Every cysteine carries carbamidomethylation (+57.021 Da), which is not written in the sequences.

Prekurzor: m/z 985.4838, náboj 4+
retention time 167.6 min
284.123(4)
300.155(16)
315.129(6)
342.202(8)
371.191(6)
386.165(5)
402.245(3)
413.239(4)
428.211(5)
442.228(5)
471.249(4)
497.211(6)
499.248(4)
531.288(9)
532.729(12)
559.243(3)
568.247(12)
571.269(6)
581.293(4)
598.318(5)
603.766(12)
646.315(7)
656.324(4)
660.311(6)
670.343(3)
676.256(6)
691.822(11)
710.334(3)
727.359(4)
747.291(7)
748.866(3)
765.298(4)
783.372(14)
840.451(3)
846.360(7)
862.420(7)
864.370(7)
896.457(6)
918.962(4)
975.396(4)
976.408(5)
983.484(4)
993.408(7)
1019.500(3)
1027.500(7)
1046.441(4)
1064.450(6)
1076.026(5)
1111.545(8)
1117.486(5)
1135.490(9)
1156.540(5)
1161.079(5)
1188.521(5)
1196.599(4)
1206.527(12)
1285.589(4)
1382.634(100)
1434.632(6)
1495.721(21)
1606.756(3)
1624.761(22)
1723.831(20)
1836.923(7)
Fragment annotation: y3 +VQR at 402.25, y4 +E at 531.29, y5 +D at 646.32, y6 +H at 783.37, y7 +I at 896.46, y8 +M at 1027.50, y9 +E at 1156.54, y10 +E at 1285.59, y11 +P at 1382.63, y11 2+ at 691.82, y12 +L at 1495.72, y12 3+ at 499.25, y13 +E at 1624.76, y14 +V at 1723.83, y14 2+ at 862.42, y15 +I at 1836.92, y15 2+ at 918.96, y16 2+ +E at 983.48, y18 2+ +NA at 1076.03, y19 2+ +A at 1111.55, y20 2+ +V at 1161.08, y21 2+ +A at 1196.60, b7 at 765.30, b8 +V at 864.37, b9 +E at 993.41, b10 +A at 1064.45, b11 +A at 1135.49, b12 +A at 1206.53, b14 +ID at 1434.63, y13-H2O at 1606.76, b3-H2O at 284.12, b6-H2O at 676.26, b7-H2O at 747.29, b8-H2O at 846.36, b9-H2O at 975.40, b10-H2O at 1046.44, b11-H2O at 1117.49, b12-H2O at 1188.52, int AVE at 300.16, int NAE at 315.13, int IDL at 342.20, int AVEA at 371.19, int ANAE at 386.17, int AIDL at 413.24, int NAEI at 428.21
Candidate: ETAYNDAVEAAAIDLAVANAEIVELPEEMIHDEVQR
P(correct): 99%
PTMs: none | Formula: C169H268N44O62S | Calculated mass: 3937.8891 Da | Error: +4.3 ppm | Explained intensity: 80% | Cleavages seen: 25 of 35 | From protein: Trigger factor (tig, Q8CWZ6) | Location: 281-316 | Species: Streptococcus mutans | Residues whose order the peaks leave open: E1-A7, I13-D14, N19-A20, V34-R36

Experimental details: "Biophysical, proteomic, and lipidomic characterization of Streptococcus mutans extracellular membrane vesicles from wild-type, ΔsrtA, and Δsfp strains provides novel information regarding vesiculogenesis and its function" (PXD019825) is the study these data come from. The biological source of the sample is Streptococcus mutans serotype C. Recorded for this sample: material: cytoplasmic membrane; medium: Terleckyj defined medium; genotype: srtA deletion. The enzyme used for digestion was trypsin. The instrument in this experiment was Q Exactive HF.